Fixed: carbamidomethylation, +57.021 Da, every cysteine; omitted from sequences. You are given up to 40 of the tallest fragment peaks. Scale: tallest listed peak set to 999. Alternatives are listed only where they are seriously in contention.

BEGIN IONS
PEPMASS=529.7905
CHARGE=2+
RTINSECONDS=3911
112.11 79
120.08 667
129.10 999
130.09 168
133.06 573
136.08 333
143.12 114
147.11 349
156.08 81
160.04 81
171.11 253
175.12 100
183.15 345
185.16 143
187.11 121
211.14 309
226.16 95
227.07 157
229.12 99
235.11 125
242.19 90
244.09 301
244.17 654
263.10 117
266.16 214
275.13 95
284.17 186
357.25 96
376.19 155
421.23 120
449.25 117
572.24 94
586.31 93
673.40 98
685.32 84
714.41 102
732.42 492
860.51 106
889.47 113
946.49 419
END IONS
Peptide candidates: {"IGSEDSLLPK": "moderate"}
Fragment ions:
y1-H2O: 129.10
y1-NH3: 130.09
a2: 143.12
y1: 147.11
b2: 171.11
y2-H2O: 226.16
y2: 244.17
y3: 357.25

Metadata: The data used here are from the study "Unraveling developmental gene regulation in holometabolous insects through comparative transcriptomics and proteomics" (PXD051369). The sample derives from Bombyx mori. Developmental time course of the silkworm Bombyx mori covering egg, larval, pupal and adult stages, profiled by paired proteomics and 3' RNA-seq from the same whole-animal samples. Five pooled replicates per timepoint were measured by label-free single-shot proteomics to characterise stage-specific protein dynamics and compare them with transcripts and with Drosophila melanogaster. The sample: material: whole animal; time: egg, freshly laid (white); stage: egg. The enzyme used for digestion was trypsin. How were the spectra acquired? On Orbitrap Exploris 480, using HCD.